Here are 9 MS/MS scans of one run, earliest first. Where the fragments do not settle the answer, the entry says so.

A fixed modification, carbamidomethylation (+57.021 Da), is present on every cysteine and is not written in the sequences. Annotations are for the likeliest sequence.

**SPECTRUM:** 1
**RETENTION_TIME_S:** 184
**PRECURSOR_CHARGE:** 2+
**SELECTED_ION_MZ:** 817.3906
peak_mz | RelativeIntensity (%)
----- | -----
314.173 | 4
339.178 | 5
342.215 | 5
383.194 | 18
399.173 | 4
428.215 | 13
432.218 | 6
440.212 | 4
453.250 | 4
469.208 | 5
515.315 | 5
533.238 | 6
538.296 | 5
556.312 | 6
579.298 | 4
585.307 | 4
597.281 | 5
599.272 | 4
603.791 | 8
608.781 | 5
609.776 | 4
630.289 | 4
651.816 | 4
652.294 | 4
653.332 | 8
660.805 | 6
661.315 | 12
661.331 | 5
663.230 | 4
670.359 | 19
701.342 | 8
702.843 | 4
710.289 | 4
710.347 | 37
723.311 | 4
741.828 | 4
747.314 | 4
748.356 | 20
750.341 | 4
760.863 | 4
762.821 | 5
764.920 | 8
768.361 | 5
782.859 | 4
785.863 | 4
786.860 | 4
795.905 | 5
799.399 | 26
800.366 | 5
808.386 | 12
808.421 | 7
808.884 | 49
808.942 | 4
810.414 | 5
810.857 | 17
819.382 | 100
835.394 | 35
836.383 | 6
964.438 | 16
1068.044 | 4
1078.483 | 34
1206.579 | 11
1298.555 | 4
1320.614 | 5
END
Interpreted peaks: b3 (314.173), int. VNK (342.215), b4 (428.215), y3 (432.218), b5-H2O (538.296), b5 (556.312), y10 2+ (603.791), y5-NH3 (630.289), y11-H2O 2+ (651.816), y11-NH3 2+ (652.294), b6-NH3 (653.332), y11 2+ (660.805), b6 (670.359), y12-H2O 2+ (701.342), y12 2+ (710.347), y6 (748.356), b7 (799.399), precursor-H2O 2+ (808.386), precursor-NH3 2+ (808.884), y7 (835.394), y8 (964.438), y9 (1078.483), y10 (1206.579), y11 (1320.614)
Possible peptides:
  VDVNKNESTNTQER 0.99
Calculated monoisotopic mass: 1632.7703 Da; Precursor error: -2.3 ppm; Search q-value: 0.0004; Observed mass: 1632.767 Da

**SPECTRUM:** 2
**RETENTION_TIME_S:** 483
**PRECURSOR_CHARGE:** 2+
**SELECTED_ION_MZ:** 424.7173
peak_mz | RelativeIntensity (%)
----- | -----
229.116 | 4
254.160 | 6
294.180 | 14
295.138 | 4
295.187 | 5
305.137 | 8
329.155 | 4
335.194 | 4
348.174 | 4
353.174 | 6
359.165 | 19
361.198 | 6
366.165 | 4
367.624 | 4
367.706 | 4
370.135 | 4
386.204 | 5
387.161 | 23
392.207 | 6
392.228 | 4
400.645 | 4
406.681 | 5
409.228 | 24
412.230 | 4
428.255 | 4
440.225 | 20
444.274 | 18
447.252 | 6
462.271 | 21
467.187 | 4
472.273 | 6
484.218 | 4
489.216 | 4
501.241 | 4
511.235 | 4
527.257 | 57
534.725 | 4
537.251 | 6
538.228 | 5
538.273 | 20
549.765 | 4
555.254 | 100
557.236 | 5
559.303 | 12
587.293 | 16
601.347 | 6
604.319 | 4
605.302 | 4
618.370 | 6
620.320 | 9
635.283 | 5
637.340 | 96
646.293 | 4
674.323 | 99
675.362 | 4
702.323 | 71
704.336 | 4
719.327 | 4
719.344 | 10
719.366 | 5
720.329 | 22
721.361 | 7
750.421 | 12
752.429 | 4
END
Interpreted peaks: y2 (294.180), a3 (359.165), b3-NH3 (370.135), b3 (387.161), int. DRPA (440.225), y4 (462.271), b4-NH3 (467.187), b4 (484.218), a5 (527.257), b5-H2O (537.251), b5-NH3 (538.228), b5 (555.254), y5-NH3 (601.347), y5 (618.370), a6 (674.323), b6 (702.323)
Possible peptides:
  DDRPAFK 0.95
Calculated monoisotopic mass: 847.4188 Da; Precursor error: +1.4 ppm; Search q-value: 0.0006; Observed mass: 847.420 Da

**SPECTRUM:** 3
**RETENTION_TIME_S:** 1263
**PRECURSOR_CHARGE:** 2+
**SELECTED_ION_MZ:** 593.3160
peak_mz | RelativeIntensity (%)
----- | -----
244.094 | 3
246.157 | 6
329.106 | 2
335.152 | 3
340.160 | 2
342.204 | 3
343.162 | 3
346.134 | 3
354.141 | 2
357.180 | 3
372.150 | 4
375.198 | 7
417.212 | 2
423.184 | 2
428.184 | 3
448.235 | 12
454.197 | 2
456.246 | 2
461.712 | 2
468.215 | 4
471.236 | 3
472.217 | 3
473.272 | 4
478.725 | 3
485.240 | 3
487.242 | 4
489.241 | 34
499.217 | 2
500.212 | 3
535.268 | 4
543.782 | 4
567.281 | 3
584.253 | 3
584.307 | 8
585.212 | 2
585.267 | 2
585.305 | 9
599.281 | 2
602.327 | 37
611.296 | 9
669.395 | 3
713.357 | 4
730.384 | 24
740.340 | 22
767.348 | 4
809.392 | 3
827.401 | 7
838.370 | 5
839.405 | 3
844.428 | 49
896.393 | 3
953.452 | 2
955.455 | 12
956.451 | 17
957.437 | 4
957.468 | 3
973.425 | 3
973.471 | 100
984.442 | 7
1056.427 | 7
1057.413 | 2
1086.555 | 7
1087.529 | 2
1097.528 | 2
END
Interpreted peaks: int. EN (244.094), y2 (246.157), b3 (342.204), int. ENQ-H2O (354.141), y6-NH3 2+ (357.180), int. ENQ (372.150), y3 (375.198), b4 (456.246), y4-H2O (471.236), y4-NH3 (472.217), y8-NH3 2+ (478.725), int. IENQ (485.240), y8 2+ (487.242), y4 (489.241), y9-NH3 2+ (535.268), y9 2+ (543.782), b5-NH3 (567.281), b5 (584.307), y5-NH3 (585.305), y5 (602.327), y6-NH3 (713.357), y6 (730.384), y7-NH3 (827.401), y7 (844.428), y8-H2O (955.455), y8-NH3 (956.451), y8 (973.471), y9 (1086.555)
Possible peptides:
  VIENQLNEAR 0.99
Calculated monoisotopic mass: 1184.6149 Da; Precursor error: +2.1 ppm; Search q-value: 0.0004; Observed mass: 1184.617 Da

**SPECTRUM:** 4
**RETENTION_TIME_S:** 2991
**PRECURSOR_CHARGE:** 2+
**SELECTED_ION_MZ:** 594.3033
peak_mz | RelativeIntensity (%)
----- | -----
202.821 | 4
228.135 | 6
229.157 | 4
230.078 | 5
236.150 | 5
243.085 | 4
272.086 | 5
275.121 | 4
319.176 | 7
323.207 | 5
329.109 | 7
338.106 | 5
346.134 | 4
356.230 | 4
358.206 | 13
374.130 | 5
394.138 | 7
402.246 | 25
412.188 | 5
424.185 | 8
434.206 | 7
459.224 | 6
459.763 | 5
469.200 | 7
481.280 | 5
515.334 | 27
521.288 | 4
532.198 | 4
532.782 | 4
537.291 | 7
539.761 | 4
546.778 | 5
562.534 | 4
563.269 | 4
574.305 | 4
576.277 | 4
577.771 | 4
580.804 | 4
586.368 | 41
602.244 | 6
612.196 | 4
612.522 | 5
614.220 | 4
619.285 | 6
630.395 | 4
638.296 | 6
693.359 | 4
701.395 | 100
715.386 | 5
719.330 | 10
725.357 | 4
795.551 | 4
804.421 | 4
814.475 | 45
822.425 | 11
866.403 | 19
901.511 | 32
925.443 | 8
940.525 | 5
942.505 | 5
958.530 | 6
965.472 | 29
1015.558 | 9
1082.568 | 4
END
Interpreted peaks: int. LN (228.135), b3 (230.078), a5 (346.134), b5 (374.130), y3 (402.246), b6-H2O (469.200), y4 (515.334), y5 (586.368), b7 (602.244), y6 (701.395), y7 (814.475), y8 (901.511), y9-H2O (940.525), y9 (958.530), y10 (1015.558)
Possible peptides:
  DGGGSLDALNIR 0.99
Calculated monoisotopic mass: 1186.5942 Da; Precursor error: -1.8 ppm; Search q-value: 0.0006; Observed mass: 1186.592 Da

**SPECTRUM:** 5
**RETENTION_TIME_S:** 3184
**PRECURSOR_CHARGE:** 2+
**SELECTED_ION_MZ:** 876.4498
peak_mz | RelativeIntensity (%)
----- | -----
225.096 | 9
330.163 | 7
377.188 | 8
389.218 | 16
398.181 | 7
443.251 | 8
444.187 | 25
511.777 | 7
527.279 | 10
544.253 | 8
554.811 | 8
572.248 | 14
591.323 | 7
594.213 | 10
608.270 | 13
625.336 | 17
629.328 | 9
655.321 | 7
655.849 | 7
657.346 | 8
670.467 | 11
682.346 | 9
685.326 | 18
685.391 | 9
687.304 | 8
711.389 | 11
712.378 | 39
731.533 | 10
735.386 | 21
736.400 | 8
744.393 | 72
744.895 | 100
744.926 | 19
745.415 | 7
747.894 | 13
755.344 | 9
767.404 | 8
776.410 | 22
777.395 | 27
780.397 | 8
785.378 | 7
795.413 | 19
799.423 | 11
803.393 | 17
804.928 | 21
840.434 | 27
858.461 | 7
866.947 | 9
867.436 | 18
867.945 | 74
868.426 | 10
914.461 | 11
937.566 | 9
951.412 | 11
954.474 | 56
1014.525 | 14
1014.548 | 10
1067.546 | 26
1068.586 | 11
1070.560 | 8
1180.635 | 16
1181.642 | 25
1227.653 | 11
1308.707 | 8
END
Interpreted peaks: y3 (389.218), b4 (444.187), a5 (544.253), b5 (572.248), y5 (625.336), b12 2+ (682.346), b6 (685.326), y6 (712.378), y12 2+ (747.894), b7-H2O (780.397), y7 (840.434), precursor-H2O 2+ (867.436), precursor-NH3 2+ (867.945), y8 (954.474), y9 (1067.546), y10 (1180.635), y11 (1308.707)
Possible peptides:
  AGEWQILNQSVHDVR 0.99
Calculated monoisotopic mass: 1750.8751 Da; Precursor error: +5.7 ppm; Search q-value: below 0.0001; Observed mass: 1750.885 Da

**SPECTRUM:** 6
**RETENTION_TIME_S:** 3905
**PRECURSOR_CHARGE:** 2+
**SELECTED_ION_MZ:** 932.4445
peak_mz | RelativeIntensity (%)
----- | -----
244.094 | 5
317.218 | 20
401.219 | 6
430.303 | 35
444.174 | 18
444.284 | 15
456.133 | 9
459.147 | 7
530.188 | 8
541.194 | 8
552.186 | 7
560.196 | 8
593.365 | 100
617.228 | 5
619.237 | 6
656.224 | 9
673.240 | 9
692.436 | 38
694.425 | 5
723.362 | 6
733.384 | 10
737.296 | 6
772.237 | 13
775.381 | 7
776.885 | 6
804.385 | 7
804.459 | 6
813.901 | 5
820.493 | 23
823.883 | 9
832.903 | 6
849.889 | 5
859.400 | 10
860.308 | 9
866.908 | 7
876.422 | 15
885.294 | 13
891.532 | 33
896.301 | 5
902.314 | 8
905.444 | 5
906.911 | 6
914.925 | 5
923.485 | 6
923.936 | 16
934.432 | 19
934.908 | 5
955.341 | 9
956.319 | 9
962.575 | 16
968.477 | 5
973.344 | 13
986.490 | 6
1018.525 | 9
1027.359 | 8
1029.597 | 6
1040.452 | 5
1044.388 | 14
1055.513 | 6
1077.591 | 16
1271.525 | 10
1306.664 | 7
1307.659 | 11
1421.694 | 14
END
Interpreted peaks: int. EN (244.094), y3 (317.218), y4 (430.303), b4 (444.174), int. NDND (459.147), b5-NH3 (541.194), y5 (593.365), b6-NH3 (656.224), b6 (673.240), y6 (692.436), y14 2+ (775.381), y7 (820.493), y16-H2O 2+ (866.908), b8-NH3 (885.294), y8 (891.532), b8 (902.314), precursor-NH3 2+ (923.936), b9-H2O (955.341), b9-NH3 (956.319), y9 (962.575), b9 (973.344), b10-NH3 (1027.359), b10 (1044.388), y10 (1077.591), b12 (1271.525), y12 (1306.664), y12 M+1 (1307.659)
Possible peptides:
  (ac)-ANSENDNDAAQVYLLGK 0.99
Calculated monoisotopic mass: 1862.8646 Da; Precursor error: +5.3 ppm; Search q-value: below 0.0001; Observed mass: 1862.874 Da

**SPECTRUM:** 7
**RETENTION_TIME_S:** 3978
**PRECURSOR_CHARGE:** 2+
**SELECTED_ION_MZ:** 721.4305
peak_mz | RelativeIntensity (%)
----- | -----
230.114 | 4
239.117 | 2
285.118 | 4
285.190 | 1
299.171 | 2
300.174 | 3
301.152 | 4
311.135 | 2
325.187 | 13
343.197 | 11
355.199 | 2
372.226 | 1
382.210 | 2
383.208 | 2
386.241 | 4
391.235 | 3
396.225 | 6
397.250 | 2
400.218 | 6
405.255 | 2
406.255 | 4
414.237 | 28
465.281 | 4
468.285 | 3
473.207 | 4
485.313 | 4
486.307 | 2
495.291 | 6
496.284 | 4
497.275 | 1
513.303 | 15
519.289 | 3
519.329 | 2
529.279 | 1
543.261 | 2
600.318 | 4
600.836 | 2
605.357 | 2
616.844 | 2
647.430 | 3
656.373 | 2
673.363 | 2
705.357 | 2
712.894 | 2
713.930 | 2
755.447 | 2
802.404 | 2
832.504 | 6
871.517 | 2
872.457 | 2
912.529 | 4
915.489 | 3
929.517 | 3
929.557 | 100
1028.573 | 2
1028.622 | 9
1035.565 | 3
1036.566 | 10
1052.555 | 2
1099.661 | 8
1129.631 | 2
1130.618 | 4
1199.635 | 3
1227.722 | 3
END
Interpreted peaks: int. TQ (230.114), int. QAV (299.171), int. TQA (301.152), b3-H2O (325.187), b3 (343.197), int. VPGQ (382.210), a4 (386.241), b4-H2O (396.225), int. TQAV (400.218), b4 (414.237), y8 2+ (465.281), b5-H2O (495.291), b5 (513.303), y5 (647.430), y12-NH3 2+ (656.373), y7 (832.504), y8-NH3 (912.529), y8 (929.557), y9 (1028.622), y10 (1099.661), y11 (1227.722)
Possible peptides:
  LTQAVPGQLFIVR 0.65
  ITQAVPGQLFIVR 0.35
Observed mass: 1440.846 Da

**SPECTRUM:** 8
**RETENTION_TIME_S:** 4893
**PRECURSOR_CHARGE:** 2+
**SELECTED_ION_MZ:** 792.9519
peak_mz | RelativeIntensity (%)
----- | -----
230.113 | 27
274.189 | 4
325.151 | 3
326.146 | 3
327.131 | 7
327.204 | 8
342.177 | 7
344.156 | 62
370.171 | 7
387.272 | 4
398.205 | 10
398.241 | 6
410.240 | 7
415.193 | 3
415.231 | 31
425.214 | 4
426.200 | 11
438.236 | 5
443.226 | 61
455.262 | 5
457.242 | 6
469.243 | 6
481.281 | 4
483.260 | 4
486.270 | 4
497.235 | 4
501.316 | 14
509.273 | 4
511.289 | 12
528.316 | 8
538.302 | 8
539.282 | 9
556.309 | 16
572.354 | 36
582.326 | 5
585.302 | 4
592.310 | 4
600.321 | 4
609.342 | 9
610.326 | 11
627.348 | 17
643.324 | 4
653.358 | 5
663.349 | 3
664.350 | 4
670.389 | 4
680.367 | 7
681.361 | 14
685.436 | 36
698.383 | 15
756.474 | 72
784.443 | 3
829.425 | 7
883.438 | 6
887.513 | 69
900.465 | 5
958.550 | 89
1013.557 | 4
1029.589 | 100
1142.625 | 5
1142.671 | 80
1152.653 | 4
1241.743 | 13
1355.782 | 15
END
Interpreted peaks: b2 (230.113), y2 (274.189), b3-H2O (326.146), b3-NH3 (327.131), int. NVL (327.204), int. QNV (342.177), b3 (344.156), y3 (387.272), int. NVLA (398.241), a4 (415.231), b4-H2O (425.214), b4-NH3 (426.200), b4 (443.226), int. QNVL (455.262), y4 (501.316), a5 (528.316), b5-H2O (538.302), b5-NH3 (539.282), b5 (556.309), y5 (572.354), b6-H2O (609.342), b6-NH3 (610.326), b6 (627.348), a7 (670.389), b7-H2O (680.367), b7-NH3 (681.361), y6 (685.436), b7 (698.383), y7 (756.474), precursor-NH3 2+ (784.443), b8 (829.425), b9-NH3 (883.438), y8 (887.513), b9 (900.465), y9 (958.550), y10 (1029.589), y11 (1142.671), y12 (1241.743), y13 (1355.782)
Possible peptides:
  TQNVLAAMAIANIVR 0.99
Calculated monoisotopic mass: 1583.8817 Da; Precursor error: +4.7 ppm; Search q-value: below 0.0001; Observed mass: 1583.889 Da

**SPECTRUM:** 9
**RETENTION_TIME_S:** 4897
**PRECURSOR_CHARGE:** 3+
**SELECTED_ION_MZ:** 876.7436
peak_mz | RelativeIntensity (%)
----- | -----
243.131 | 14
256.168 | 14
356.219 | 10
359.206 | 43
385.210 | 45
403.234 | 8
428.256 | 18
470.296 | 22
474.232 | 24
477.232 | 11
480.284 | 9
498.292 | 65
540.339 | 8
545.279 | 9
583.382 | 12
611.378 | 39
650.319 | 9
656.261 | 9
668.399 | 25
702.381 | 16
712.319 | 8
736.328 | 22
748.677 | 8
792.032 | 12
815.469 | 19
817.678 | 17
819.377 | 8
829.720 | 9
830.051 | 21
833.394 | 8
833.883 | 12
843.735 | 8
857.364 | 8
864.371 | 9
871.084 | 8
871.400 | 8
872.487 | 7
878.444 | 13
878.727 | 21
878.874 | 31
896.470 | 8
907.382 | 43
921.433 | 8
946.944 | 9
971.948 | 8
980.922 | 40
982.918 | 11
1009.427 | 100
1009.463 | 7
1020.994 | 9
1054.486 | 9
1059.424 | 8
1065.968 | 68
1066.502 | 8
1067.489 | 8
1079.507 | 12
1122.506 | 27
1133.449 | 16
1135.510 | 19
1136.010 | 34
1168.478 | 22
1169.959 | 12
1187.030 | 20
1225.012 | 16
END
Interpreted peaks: b3 (256.168), int. LEL (356.219), y3 (359.206), b4 (385.210), a5 (470.296), y4 (474.232), b5-H2O (480.284), b5 (498.292), a6 (583.382), b6 (611.378), b7 (668.399), y6 (736.328), b8 (815.469), b15 2+ (833.394), b9 (872.487), y14 2+ (878.874), y15 2+ (907.382), b17 2+ (946.944), y16 2+ (980.922), y17 2+ (1009.427), y18 2+ (1065.968), y19 2+ (1122.506), b20 2+ (1135.510), b20 2+ M+1 (1136.010), y20 2+ (1187.030)
Possible peptides:
  AALELLGFGPCHHMMNIFDDPSR 0.99
Calculated monoisotopic mass: 2627.2083 Da; Precursor error: +0.2 ppm; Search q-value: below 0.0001; Observed mass: 2627.209 Da

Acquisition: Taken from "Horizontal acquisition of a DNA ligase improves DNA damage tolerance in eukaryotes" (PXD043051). The material is from Adineta vaga. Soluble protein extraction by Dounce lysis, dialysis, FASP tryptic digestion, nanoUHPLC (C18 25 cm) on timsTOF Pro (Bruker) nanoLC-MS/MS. Sample conditions: material: whole animal soluble protein extract. Protease: trypsin. The peptides were measured on timsTOF Pro.